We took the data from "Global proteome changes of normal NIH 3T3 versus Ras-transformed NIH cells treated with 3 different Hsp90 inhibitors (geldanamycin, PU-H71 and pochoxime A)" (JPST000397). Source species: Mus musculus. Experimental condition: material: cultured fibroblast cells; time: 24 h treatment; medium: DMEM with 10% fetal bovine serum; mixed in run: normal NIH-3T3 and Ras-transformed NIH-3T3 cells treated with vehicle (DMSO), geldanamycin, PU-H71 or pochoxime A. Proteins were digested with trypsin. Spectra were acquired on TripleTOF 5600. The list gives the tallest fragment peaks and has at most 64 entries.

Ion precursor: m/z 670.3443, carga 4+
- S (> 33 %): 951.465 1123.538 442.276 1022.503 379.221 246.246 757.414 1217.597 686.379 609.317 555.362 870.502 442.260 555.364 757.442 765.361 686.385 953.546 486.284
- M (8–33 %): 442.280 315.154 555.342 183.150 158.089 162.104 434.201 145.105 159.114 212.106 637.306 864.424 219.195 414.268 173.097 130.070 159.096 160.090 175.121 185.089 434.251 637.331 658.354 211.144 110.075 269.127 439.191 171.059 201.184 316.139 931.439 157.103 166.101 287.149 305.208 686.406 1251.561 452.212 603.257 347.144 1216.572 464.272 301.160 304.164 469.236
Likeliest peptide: (itraq8)-HLMALTMDPLQTASVQWFER [secure]
Modifications: an iTRAQ 8-plex tag on the N-terminus; Error: -6.8 ppm; Matched intensity: 43%; Bond coverage: 15 of 19; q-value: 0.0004; Protein match: Adenylosuccinate lyase (Adsl, P54822); Protein positions: 310-329; Measured neutral mass: 2677.348 Da; Stretches of unproven order: M7-D8, P9-Q11, W17-F18
Annotation:
175.12,y1
183.15,int(PL-CO)
211.14,int(PL)
304.16,y2
379.22,b4++
434.20,y3-NH3
442.28,b1
486.28,b6++
555.36,b2
609.32,b8++
637.31,y4
686.41,b3
757.44,b4
765.36,y5
864.42,y6
870.50,b5
951.47,y7
953.55,b6-H2O
1022.50,y8
1123.54,y9